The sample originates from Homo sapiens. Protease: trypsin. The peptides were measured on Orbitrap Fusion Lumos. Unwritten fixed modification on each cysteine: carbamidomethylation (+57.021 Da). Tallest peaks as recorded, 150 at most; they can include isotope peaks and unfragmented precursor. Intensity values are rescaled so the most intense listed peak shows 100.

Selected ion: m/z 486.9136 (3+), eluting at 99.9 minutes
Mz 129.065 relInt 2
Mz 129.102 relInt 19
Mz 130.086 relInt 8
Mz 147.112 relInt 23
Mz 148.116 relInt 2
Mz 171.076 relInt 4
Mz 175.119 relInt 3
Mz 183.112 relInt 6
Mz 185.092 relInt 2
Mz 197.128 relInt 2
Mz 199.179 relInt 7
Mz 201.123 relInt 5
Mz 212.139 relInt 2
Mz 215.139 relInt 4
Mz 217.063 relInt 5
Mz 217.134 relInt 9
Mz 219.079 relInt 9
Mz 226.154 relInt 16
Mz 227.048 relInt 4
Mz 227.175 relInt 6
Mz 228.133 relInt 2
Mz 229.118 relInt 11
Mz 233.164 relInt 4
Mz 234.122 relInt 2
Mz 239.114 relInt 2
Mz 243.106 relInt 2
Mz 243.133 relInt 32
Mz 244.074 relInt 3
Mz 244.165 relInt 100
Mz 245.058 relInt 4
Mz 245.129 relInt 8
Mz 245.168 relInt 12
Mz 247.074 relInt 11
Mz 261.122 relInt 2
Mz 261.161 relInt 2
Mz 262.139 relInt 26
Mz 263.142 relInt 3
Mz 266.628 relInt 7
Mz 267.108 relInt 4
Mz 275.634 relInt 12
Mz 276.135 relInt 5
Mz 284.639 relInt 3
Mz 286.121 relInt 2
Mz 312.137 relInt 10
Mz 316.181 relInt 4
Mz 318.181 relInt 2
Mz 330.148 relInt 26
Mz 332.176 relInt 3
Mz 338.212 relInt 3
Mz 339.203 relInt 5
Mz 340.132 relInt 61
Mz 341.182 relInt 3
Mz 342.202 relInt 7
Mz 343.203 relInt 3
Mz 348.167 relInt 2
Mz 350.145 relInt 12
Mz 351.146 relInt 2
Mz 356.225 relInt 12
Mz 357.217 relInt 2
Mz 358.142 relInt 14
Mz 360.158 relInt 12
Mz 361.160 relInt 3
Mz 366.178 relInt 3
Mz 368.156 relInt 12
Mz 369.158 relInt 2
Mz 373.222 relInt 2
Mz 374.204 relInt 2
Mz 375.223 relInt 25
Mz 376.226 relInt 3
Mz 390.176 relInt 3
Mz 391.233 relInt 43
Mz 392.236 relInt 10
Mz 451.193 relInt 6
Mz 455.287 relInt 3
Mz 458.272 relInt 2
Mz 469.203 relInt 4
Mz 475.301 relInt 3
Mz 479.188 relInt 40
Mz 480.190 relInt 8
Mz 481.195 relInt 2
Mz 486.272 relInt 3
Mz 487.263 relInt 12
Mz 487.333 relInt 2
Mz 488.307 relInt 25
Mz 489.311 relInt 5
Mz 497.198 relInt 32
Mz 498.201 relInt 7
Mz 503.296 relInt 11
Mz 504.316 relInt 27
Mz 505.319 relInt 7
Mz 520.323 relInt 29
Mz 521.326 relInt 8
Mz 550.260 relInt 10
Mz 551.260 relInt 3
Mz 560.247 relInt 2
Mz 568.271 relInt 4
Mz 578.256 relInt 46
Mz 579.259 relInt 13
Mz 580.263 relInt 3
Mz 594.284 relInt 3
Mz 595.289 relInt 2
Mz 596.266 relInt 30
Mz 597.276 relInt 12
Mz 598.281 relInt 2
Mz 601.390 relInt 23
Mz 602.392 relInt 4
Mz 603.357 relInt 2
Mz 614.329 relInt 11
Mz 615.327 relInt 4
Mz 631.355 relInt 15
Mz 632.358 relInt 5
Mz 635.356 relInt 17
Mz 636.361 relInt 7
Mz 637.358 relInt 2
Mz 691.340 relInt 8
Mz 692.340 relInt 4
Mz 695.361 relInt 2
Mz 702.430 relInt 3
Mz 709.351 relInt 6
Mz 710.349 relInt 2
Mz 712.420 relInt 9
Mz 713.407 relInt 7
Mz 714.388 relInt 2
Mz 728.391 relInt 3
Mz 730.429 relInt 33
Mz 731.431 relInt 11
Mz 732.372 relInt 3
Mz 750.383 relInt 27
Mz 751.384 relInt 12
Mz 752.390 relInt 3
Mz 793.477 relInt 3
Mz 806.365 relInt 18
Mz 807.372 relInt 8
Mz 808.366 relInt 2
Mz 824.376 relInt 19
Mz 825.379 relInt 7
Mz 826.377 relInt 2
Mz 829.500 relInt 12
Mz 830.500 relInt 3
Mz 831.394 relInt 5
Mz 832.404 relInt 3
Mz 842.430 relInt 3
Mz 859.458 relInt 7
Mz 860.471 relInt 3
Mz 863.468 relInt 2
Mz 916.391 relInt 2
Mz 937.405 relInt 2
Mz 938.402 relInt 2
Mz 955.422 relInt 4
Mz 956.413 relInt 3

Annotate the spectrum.
y1-H2O at 129.102 | y1-NH3 at 130.086 | y1 at 147.112 | y1 iso1 at 148.116 | int(EV-CO) at 201.123 | int(ML-CO) at 217.134 | int(DM-CO) at 219.079 | y2-H2O at 226.154 | int(EV) at 229.118 | int(LF-CO) at 233.164 | int(TH) at 239.114 | y2 at 244.165 | int(ML) at 245.129 | y2 iso1 at 245.168 | int(DM) at 247.074 | int(LF) at 261.161 | int(HE) at 267.108 | y5 2+ at 318.181 | int(EVL) at 342.202 | int(EVL) iso1 at 343.203 | int(HEV-H2O) at 348.167 | b3-H2O at 350.145 | b3-H2O iso1 at 351.146 | int(LDM) at 360.158 | int(LDM) iso1 at 361.160 | int(HEV) at 366.178 | b3 at 368.156 | b3 iso1 at 369.158 | y3-H2O at 373.222 | y3-NH3 at 374.204 | y3 at 391.233 | y3 iso1 at 392.236 | b8-H2O 2+ at 469.203 | b4-H2O at 479.188 | b4-H2O iso1 at 480.190 | b4-H2O iso2 at 481.195 | b4 at 497.198 | b4 iso1 at 498.201 | y4 at 504.316 | y4 iso1 at 505.319 | a5 at 568.271 | b5-H2O at 578.256 | b5-H2O iso1 at 579.259 | b5-H2O iso2 at 580.263 | b5 at 596.266 | y5 at 635.356 | y5 iso1 at 636.361 | b6-H2O at 691.340 | b6-H2O iso1 at 692.340 | b6 at 709.351 | b6 iso1 at 710.349 | y6-H2O at 732.372 | y6 at 750.383 | y6 iso1 at 751.384 | y6 iso2 at 752.390 | b7-H2O at 806.365 | b7-H2O iso1 at 807.372 | b7 at 824.376 | b7 iso1 at 825.379 | b7 iso2 at 826.377 | y7 at 863.468 | b8-H2O at 937.405 | b8-H2O iso1 at 938.402 | b8 at 955.422

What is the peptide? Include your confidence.
ETHEVLDMLFPK [very strong, 99%]